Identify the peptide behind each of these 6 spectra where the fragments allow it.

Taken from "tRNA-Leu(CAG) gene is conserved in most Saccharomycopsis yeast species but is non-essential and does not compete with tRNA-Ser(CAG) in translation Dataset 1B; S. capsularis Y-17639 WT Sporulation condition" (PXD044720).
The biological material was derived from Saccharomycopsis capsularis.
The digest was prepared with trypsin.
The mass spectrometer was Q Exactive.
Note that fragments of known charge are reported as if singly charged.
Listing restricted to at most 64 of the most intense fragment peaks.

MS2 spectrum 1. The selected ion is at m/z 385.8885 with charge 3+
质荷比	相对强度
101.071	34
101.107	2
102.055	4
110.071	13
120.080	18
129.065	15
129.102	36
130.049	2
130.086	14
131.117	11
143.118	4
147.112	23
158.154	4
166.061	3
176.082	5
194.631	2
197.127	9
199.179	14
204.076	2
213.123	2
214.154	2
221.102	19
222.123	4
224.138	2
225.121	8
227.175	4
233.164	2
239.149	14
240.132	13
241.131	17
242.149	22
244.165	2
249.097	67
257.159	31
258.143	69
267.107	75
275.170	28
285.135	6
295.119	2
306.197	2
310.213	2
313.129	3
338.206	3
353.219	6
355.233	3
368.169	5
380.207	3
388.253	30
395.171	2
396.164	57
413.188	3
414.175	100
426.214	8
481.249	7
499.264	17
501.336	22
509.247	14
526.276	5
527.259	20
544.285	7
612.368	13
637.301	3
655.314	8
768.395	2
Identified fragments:
147.112	y1
275.170	y2
388.253	y3
194.631	y3^2+
501.336	y4
338.206	y6^2+
481.249	b4
241.131	b4^2+
655.314	b6
768.395	b7
129.102	y1-H2O
130.086	y1-NH3
257.159	y2-H2O
258.143	y2-NH3
637.301	b6-H2O
380.207	precursor-NH3^3+
355.233	internal-LLQ
101.071	imm Q
101.107	imm K
110.071	imm H
Top hit: K[+14.0157]HSNSSLLQK, fairly confident, 90%
Modifications: methylation on K1
From protein: Spt21 protein (DASC09_046310, A0AAV5QRU7)

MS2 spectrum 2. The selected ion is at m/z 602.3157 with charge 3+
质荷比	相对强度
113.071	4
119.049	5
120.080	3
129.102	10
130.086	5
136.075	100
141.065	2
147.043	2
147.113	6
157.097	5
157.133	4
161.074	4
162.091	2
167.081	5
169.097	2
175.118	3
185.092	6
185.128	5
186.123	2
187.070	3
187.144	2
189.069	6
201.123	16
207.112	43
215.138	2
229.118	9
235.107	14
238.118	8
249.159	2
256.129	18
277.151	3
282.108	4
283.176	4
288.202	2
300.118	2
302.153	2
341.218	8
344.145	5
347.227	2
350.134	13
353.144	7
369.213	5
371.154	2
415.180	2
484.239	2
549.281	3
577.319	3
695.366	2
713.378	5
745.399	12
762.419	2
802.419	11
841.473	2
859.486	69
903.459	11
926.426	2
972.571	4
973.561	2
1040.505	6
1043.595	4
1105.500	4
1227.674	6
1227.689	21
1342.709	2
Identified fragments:
147.113	y1
347.227	y3
577.319	y5
859.486	y7
972.571	y8
1043.595	y9
1227.689	y11
1342.709	y12
235.107	b2
350.134	b3
129.102	y1-H2O
130.086	y1-NH3
745.399	y6-NH3
841.473	y7-H2O
207.112	a2
157.097	internal-PS-CO
157.133	internal-AL-CO
167.081	internal-PS-H2O
185.092	internal-PS
185.128	internal-AL
187.070	internal-AD
201.123	internal-SL
229.118	internal-DL
238.118	internal-PSA-H2O
256.129	internal-PSA
282.108	internal-DPS-H2O
283.176	internal-PK[+57.0215]
300.118	internal-DPS
344.145	internal-DLD
369.213	internal-PSAL
371.154	internal-DPSA
415.180	internal-ADLD
713.378	internal-PK[+57.0215]TESL
136.075	imm Y
Top hit: YADLDPSALPK[+57.0215]TESLK, leaning, 75%

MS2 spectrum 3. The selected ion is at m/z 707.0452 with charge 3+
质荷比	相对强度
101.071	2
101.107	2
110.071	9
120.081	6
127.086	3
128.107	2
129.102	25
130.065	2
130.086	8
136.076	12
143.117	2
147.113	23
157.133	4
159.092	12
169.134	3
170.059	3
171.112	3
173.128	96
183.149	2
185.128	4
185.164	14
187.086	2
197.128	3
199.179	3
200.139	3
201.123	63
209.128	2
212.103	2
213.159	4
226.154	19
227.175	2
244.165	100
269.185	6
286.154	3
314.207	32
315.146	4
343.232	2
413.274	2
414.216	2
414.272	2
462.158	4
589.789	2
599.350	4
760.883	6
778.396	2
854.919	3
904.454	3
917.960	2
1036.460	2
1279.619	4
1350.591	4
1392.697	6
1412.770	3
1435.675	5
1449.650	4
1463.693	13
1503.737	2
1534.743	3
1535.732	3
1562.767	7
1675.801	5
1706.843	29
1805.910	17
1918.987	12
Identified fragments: nothing assigned
Top hit: not identified

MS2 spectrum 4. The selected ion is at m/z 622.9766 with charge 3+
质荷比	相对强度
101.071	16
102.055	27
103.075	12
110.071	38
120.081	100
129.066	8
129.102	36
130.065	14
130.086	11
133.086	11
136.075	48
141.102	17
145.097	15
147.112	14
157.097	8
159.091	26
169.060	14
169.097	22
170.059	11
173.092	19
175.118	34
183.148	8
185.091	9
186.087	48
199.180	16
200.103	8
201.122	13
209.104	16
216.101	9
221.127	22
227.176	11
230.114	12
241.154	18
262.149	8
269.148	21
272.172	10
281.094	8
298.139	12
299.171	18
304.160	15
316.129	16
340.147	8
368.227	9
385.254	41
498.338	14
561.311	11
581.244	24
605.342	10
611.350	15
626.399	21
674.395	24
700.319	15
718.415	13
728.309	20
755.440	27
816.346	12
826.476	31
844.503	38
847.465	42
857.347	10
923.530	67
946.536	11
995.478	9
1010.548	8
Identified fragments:
175.118	y1
385.254	y3
498.338	y4
626.399	y5
755.440	y6
826.476	y7
923.530	y8
1010.548	y9
209.104	b2
581.244	b5
728.309	b6
857.347	b7
368.227	y3-NH3
700.319	a6
298.139	internal-PAE
101.071	imm Q
102.055	imm E
110.071	imm H
120.081	imm F
159.091	imm W
Top hit: HAGEWFESPAEQLPIR, confident, 99%
Modifications: none
From protein: serine--tRNA ligase (DASC09_045240, A0AAV5QRX1)

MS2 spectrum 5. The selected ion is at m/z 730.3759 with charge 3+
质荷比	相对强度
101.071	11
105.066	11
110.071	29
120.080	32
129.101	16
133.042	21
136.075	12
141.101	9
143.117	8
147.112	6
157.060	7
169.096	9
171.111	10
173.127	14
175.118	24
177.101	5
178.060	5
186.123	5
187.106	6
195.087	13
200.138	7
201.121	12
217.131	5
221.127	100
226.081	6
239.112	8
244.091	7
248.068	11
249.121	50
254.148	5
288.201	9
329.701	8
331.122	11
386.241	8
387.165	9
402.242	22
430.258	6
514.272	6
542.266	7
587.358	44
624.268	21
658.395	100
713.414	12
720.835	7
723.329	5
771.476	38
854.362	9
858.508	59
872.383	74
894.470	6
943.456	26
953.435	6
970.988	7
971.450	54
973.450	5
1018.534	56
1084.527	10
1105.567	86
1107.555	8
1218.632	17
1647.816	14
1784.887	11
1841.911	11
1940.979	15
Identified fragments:
175.118	y1
288.201	y2
402.242	y3
587.358	y4
658.395	y5
329.701	y5^2+
771.476	y6
386.241	y6^2+
858.508	y7
1018.534	y8
1105.567	y9
1647.816	y14
1784.887	y15
1841.911	y16
1940.979	y17
970.988	y17^2+
249.121	b2
542.266	b5
872.383	b8
971.450	b9
1084.527	b10
854.362	b8-H2O
953.435	b9-H2O
221.127	a2
514.272	a5
943.456	a9
173.127	internal-LS-CO
195.087	internal-GH
201.121	internal-LS
239.112	internal-HT
248.068	internal-SC[+57.0215]
331.122	internal-TND
110.071	imm H
120.080	imm F
133.042	imm C(cam)
Top hit: TFVGHTNDVLSC[+57.0215]SIAK[+57.0215]NLR, fairly confident, 90%
Modifications: carbamidomethylation on C12 and carbamidomethylation on K16
From protein: Small ribosomal subunit protein RACK1 (DASC09_035280, A0AAV5QN41)

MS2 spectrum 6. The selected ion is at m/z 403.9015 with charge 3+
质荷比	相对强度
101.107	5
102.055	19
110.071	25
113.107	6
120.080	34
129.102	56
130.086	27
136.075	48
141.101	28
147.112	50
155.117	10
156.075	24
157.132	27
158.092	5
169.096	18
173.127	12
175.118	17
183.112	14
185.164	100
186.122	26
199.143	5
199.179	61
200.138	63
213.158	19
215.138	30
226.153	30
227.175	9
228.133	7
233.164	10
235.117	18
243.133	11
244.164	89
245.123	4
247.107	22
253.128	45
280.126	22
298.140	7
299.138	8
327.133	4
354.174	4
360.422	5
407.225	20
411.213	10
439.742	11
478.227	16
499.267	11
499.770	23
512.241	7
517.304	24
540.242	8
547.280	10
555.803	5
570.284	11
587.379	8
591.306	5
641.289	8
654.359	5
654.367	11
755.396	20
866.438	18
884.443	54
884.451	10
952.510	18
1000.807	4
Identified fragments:
147.112	y1
244.164	y2
407.225	y3
570.284	y4
755.396	y5
884.451	y6
499.267	y7^2+
555.803	y8^2+
213.158	b2
129.102	y1-H2O
130.086	y1-NH3
226.153	y2-H2O
866.438	y6-H2O
185.164	a2
478.227	internal-EK[+57.0215]Y
591.306	internal-IEK[+57.0215]Y
641.289	internal-EK[+57.0215]YY
101.107	imm K
102.055	imm E
136.075	imm Y
Top hit: VLIEK[+57.0215]YYPK, leaning, 75%